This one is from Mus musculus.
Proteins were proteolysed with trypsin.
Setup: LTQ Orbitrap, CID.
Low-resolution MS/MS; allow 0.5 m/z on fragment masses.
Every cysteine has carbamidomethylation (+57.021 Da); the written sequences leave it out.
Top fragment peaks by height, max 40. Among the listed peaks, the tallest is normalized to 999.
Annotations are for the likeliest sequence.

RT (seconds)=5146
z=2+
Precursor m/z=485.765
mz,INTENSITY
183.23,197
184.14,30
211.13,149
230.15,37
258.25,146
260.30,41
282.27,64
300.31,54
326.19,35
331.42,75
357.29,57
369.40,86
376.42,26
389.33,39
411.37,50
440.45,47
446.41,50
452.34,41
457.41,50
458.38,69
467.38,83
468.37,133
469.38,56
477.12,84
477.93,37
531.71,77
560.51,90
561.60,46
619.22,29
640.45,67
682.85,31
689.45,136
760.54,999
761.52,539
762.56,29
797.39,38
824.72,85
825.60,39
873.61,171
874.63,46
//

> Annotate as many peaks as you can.
y2 +IK = 260.30; y3 +A = 331.42; y4 +D = 446.41; y5 +N = 560.51; y6 +E = 689.45; y7 +A = 760.54; y8 +L = 873.61; b2 +PL = 211.13; b3 +A = 282.27; b4 +E = 411.37; b6 +ND = 640.45; b8 +AI = 824.72; a2 = 183.23; precursor-H2O²⁺ = 477.12; y7+i = 761.52; b8+i = 825.60; y8+i = 874.63

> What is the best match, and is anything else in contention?
PLAENDAIK, confident

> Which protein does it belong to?
Rap1 GTPase-GDP dissociation stimulator 1 (Rap1gds1, E9Q912), residues 250 to 258 (other genes whose proteins hold it: 1).